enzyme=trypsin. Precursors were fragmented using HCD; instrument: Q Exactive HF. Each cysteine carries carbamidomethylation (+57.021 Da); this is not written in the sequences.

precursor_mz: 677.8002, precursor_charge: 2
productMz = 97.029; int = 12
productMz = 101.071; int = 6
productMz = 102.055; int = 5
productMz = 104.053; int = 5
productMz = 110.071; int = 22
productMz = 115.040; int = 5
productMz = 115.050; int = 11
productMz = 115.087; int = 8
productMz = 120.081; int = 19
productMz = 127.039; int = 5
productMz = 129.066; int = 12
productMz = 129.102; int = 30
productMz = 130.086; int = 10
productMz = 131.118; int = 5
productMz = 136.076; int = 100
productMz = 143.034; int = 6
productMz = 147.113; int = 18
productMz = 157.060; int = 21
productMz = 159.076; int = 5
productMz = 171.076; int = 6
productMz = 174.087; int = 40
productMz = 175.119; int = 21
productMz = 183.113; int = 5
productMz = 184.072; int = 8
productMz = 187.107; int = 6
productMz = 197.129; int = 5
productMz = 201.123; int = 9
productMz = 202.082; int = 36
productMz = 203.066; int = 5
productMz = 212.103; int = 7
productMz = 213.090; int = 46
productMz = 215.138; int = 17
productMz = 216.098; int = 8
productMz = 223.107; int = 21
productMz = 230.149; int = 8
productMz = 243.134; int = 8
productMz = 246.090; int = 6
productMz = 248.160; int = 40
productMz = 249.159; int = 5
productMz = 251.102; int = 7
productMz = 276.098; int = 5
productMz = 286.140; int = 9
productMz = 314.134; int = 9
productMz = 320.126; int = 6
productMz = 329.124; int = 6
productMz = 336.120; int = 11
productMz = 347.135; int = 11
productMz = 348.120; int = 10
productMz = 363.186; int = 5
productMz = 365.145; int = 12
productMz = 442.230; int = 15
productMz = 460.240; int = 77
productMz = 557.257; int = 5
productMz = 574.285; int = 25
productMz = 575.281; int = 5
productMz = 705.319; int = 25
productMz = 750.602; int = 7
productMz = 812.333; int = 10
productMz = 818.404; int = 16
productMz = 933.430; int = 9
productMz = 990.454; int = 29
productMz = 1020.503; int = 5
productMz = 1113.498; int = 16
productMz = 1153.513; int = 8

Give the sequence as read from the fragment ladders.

Converting the precursor at m/z 677.8002 (2+) to neutral mass gives 1353.586 Da.

We read the y series from the C-terminus, starting from water plus a proton (19.018):
y1 147.113: +128.095 = K
y2 248.160: +101.047 = T
y3 363.186: +115.026 = D
y4 460.240: +97.054 = P
y5 574.285: +114.045 = N
y6 705.319: +131.034 = M
y7 818.404: +113.085 = L/I
y8 933.430: +115.026 = D
y9 990.454: +57.024 = G
y10 1153.513: +163.059 = Y
From the final y ion to the full peptide (MH+): 201.08 = a gap consistent with N + S

Series: b; read from: N-terminus; start: a proton (1.007):
b2 202.082: +201.075 = a gap consistent with N + S
b3 365.145: +163.063 = Y

These steps get as far as [201.075]YGDLMNPDTK, leaving the gaps open. Any L could be I.

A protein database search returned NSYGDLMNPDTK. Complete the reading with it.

201.075: NS, 201.075 by calculation
Total: 1353.587 Da calculated, 1353.586 Da from the precursor.

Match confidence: 99%
Matched peaks:
- immonium M, 104.053
- y1-H2O, 129.102
- y1-NH3, 130.086
- immonium Y, 136.076
- y1, 147.113
- a2, 174.087
- b2-H2O, 184.072
- b2, 202.082
- int(NP), 212.103
- int(SY-CO), 223.107
- y2-H2O, 230.149
- int(MN), 246.090
- y2, 248.160
- int(SY), 251.102
- int(GDL), 286.140
- int(PDT), 314.134
- int(YGD), 336.120
- b3-H2O, 347.135
- b3-NH3, 348.120
- y3, 363.186
- b3, 365.145
- y4-H2O, 442.230
- y4, 460.240
- y5-NH3, 557.257
- y5, 574.285
- y6, 705.319
- y7, 818.404
- y8, 933.430
- y9, 990.454
- y10, 1153.513